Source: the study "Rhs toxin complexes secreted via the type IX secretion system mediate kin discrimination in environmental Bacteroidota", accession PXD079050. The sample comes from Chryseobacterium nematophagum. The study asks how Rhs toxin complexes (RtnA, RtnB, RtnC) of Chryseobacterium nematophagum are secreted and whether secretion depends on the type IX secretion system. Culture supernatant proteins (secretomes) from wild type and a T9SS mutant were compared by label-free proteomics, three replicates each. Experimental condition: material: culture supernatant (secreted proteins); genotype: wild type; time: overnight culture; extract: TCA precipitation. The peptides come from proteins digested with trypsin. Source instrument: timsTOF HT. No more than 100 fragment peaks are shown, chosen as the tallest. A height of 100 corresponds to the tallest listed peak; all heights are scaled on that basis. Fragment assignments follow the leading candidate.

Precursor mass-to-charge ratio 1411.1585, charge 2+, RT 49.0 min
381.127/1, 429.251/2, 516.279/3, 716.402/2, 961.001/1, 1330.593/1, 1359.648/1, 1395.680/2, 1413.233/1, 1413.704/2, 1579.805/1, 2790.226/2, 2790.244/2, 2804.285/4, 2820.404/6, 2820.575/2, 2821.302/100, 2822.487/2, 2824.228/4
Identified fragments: 429.251 [y4] | 516.279 [y5 +S] | 716.402 [y7 +TV] | 1395.680 [y13] | 1579.805 [y15 +AL] | 2821.302 [precursor]
Putative peptide: SALSSGC[Carbamidomethyl]GYDIMALNSVDYTTVSPNAK [outside chance]; else SAISSGC[Carbamidomethyl]GYDIMALNSVDYTTVSPNAK [outside chance]
Neutral mass: 2820.302 Da